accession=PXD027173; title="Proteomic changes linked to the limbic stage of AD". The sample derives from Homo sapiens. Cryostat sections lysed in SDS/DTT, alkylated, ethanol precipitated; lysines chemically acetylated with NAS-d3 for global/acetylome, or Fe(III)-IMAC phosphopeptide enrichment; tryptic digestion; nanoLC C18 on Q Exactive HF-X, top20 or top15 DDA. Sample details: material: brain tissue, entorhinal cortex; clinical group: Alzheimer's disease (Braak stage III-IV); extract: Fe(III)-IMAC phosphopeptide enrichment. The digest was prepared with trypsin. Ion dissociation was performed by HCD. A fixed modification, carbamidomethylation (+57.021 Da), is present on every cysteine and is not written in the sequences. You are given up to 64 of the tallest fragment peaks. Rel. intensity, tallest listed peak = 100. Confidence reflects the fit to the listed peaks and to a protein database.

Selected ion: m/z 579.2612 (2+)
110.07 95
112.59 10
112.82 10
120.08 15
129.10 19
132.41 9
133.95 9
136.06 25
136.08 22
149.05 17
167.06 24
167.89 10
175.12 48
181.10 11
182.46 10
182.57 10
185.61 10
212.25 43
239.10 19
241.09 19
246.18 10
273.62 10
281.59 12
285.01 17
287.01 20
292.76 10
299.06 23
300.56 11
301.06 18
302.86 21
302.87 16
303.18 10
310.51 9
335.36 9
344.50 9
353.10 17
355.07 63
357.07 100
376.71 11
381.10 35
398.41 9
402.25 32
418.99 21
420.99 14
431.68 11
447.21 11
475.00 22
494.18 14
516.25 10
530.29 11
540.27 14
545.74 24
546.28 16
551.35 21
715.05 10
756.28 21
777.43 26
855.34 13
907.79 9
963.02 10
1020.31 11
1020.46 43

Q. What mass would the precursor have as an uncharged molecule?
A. Multiplying (m/z − 1.00728) by 2 gives a neutral mass of 1156.508 Da.

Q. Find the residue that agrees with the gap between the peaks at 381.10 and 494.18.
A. The observed gap, 113.08, agrees with the residue mass of leucine or isoleucine (L/I), 113.08.

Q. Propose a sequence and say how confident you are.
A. HY[Phospho]LFDVQR
Chance of being right: 99%
Lower-ranked matches: n/a

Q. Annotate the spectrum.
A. 110.07 immonium H; 120.08 immonium F; 136.08 immonium Y; 175.12 y1; 303.18 y2; 353.10 a2; 381.10 b2; 402.25 y3; 494.18 b3; 756.28 b5; 777.43 y6; 855.34 b6; 1020.46 y7

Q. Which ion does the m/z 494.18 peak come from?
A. The identity of the m/z 494.18 peak is b3: the first 3 residues (HYL), charge 1+.